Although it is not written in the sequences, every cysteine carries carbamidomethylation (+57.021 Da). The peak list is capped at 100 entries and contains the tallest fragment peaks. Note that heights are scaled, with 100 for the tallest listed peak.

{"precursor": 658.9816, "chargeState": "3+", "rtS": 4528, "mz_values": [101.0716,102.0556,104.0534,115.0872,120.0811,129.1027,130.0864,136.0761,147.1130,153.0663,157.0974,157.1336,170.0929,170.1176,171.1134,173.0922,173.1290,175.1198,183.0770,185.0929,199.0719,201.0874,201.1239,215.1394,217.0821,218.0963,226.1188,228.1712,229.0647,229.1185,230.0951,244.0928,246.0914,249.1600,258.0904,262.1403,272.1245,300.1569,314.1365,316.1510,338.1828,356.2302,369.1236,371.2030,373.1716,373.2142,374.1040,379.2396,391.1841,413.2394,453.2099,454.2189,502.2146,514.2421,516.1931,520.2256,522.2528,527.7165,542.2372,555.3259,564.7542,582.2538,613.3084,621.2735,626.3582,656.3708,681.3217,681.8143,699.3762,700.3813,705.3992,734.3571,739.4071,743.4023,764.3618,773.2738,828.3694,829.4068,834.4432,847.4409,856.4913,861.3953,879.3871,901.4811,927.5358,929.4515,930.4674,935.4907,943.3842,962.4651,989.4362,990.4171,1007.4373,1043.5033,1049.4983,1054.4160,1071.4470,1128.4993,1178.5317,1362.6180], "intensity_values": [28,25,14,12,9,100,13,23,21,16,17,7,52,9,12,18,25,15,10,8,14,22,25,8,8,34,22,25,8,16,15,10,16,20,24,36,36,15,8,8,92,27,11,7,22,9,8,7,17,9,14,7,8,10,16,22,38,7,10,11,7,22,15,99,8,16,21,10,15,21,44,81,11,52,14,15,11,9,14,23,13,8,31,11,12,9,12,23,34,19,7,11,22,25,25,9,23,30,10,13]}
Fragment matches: {"y1": 147.11, "y2": 262.14, "y3": 391.18, "y4": 520.23, "y5": 621.27, "y6": 734.36, "y7": 847.44, "y8": 962.47, "y9": 1049.50, "y10": 1178.53, "y12": 1362.62, "y12++": 681.81, "b2": 228.17, "b3": 356.23, "b5": 613.31, "b10": 1128.50, "b10++": 564.75, "y1-H2O": 129.10, "y1-NH3": 130.09, "y3-H2O": 373.17, "y4-H2O": 502.21, "int. PSE": 314.14, "int. SDI": 316.15, "int. KQPC": 514.24, "int. PSESD": 516.19, "imm(Q)": 101.07, "imm(E)": 102.06}
Top candidate: VKQPCPSESDIITEEDK
Est. probability: 0.99
Modified residues: only the fixed ones; Formula: C82H135N21O33S; Calculated mass: 1973.9252 Da; Precursor error: -1.1 ppm; Explained intensity: 36%; Backbone bonds with an ion: 13 of 16; From protein: PC4 and SFRS1-interacting protein (PSIP1, O75475); Location: 200-216; Taxon: Homo sapiens; Neutral mass: 1973.923 Da; Order not fixed by the main ion series: V1-K2, P4-C5, P6-S7

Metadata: In terms of species, the sample is from Homo sapiens. Sample details: material: cultured cells; method: SILAC triplex (light, medium, heavy), Q Exactive HCD DDA; mixed cell types: embryonic stem cells, embryonic stem cell-derived MSC, bone marrow-derived MSC; extract: chromatin-bound protein fraction; fraction: 1. Fragmentation by HCD.